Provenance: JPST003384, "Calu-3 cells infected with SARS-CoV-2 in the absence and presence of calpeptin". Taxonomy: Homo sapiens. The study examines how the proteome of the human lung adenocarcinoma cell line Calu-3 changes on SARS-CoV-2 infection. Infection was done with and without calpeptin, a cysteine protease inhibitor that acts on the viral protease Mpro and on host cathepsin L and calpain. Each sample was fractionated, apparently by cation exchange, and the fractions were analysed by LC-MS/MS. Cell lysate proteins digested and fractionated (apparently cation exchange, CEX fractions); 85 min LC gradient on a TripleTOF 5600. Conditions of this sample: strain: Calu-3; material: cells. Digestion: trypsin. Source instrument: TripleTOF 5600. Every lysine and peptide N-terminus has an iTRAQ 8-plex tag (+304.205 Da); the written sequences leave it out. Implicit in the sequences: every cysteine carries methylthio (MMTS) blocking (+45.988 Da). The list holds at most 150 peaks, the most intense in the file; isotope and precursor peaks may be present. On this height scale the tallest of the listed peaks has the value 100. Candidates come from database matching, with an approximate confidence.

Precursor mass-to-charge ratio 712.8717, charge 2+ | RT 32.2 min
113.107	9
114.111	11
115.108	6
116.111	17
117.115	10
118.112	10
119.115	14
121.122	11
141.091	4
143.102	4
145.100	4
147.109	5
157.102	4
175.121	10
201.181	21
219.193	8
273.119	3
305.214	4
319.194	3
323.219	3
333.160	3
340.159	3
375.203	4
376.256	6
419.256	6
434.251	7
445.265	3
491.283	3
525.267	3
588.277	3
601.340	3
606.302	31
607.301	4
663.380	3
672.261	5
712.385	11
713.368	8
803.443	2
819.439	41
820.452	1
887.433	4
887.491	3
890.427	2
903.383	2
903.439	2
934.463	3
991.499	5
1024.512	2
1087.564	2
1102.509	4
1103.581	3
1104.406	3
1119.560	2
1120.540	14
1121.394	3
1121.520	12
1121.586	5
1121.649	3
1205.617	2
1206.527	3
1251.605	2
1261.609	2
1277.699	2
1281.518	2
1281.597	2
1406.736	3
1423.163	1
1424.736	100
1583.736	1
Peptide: EGDPAIYAER
Assignment confidence: high, 99%
Other possibilities: -
Mods: only the fixed ones
Elemental formula: C55[13C]7H97N16[15N]O21
Share of listed intensity explained: 62%
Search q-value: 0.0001
Protein match: Testin (TES, Q9UGI8)
Residues: 245-254
Residues the ladder does not order: P4-I6
What each peak is:
- y(1) +R, 175.121
- y(3) +AE, 375.203
- y(7), 819.439
- y(8) +D, 934.463
- y(9) +G, 991.499
- b(1) +E, 434.251
- b(2) +G, 491.283
- b(3) +D, 606.302
- b(6) +PAI, 887.491
- b(8) +YA, 1121.586
- b(8)-H2O, 1103.581
- precursor, 1424.736
- cleaved tag, 305.214
- tag reporter, 113.107
- tag reporter, 114.111
- tag reporter, 115.108
- tag reporter, 116.111
- tag reporter, 117.115
- tag reporter, 118.112
- tag reporter, 119.115
- tag reporter, 121.122
- b(3) 13C, 607.301